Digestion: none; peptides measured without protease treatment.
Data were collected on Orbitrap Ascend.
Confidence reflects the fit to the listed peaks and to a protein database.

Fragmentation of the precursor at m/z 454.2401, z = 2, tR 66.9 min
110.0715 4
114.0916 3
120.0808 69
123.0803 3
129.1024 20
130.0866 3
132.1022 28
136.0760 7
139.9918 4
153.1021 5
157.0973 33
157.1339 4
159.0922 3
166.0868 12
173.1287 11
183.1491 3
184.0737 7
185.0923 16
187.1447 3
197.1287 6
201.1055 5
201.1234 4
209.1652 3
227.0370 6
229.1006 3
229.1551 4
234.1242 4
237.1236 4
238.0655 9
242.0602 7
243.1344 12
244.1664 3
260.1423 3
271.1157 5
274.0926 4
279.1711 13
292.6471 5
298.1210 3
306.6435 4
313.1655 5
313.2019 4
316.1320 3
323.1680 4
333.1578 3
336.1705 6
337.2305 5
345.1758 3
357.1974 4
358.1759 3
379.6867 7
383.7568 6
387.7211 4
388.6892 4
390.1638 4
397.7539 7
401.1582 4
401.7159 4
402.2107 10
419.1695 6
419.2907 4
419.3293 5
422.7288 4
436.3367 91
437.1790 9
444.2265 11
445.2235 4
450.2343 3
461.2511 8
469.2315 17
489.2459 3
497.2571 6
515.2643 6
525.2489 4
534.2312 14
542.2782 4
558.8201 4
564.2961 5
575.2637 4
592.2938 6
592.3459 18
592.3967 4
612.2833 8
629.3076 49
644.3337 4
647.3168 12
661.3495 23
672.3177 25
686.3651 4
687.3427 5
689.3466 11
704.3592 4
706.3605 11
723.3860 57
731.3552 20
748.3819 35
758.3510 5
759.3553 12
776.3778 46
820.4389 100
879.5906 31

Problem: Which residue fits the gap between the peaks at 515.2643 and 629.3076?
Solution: Gap: 114.0433 | Match: asparagine (N) | Residue mass: 114.0429

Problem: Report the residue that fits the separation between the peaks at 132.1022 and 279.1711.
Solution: The peaks are 147.0689 apart, matching phenylalanine (F) with residue mass 147.0684.

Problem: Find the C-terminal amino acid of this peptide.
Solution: Residue: leucine or isoleucine (L/I).

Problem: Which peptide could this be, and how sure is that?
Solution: SPMKANFL - 99%

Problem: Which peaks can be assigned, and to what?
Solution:
132.1022 y1 +L
279.1711 y2 +F
592.3459 y5 +KAN
723.3860 y6 +M
820.4389 y7 +P
185.0923 b2 +SP
316.1320 b3 +M
444.2265 b4 +K
515.2643 b5 +A
629.3076 b6 +N
776.3778 b7 +F
388.6892 b7(2+)
114.0916 y1-H2O
706.3605 y6-NH3
402.2107 y7-NH3(2+)
298.1210 b3-H2O
497.2571 b5-H2O
612.2833 b6-NH3
306.6435 b6-NH3(2+)
759.3553 b7-NH3
379.6867 b7-H2O(2+)
157.0973 a2
748.3819 a7
201.1055 internal PM-CO
229.1006 internal PM
260.1423 internal MK
333.1578 internal ANF
357.1974 internal PMK
445.2235 internal MKAN
461.2511 internal KANF
542.2782 internal PMKAN
689.3466 internal PMKANF
120.0808 F immonium